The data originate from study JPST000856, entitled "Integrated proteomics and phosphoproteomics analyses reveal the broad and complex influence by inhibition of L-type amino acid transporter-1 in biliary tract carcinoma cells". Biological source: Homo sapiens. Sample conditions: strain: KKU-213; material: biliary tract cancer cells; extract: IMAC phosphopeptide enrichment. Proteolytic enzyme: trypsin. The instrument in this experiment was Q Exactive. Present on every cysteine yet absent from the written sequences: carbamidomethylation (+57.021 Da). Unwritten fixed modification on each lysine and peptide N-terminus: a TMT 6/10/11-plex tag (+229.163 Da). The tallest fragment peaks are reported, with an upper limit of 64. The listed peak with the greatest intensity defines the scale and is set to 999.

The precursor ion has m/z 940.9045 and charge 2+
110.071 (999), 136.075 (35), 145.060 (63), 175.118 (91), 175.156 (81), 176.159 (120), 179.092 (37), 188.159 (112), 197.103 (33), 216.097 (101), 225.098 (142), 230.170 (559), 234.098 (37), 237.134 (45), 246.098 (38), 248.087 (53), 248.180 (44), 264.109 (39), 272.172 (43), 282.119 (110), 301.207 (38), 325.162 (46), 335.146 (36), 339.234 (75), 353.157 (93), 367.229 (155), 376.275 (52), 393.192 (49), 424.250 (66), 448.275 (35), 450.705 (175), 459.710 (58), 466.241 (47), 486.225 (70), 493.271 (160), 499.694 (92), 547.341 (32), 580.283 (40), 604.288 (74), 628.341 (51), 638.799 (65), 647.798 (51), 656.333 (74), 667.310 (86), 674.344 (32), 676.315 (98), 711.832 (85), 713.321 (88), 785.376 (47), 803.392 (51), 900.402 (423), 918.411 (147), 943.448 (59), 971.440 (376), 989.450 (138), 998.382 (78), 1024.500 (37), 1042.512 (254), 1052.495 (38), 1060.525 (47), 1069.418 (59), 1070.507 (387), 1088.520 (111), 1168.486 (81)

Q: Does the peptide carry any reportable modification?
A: Yes. To report: phosphorylation on S3.

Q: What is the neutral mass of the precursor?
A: 1879.794 Da, obtained as 2 × (m/z − 1.00728).

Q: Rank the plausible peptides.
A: HGS[Phospho]YEDAVHSGALND
Assignment confidence: 99%

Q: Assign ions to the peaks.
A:
ion	m/z
y2	248.087
y7	713.321
b1	367.229
b2	424.250
b6	998.382
b7	1069.418
b8	1168.486
b3-H3PO4	493.271
b4-H3PO4	656.333
b5-H3PO4	785.376
b6-H3PO4	900.402
b7-H3PO4	971.440
b7-H3PO4++	486.225
b8-H3PO4	1070.507
b9-H3PO4++	604.288
b10-H3PO4++	647.798
b11-H3PO4++	676.315
b12-H3PO4++	711.832
a1	339.234
int(SG)	145.060
int(HS-CO)	197.103
int(SGA)	216.097
int(HS)	225.098
int(VH)	237.134
int(HSG-H2O)	264.109
int(HSG)	282.119
int(HSGA)	353.157
imm(H)	110.071
imm(Y)	136.075
tag ion	230.170

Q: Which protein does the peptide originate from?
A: T-complex protein 1 subunit alpha (TCP1, P17987), residues 542 to 556.

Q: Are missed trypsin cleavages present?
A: No, none.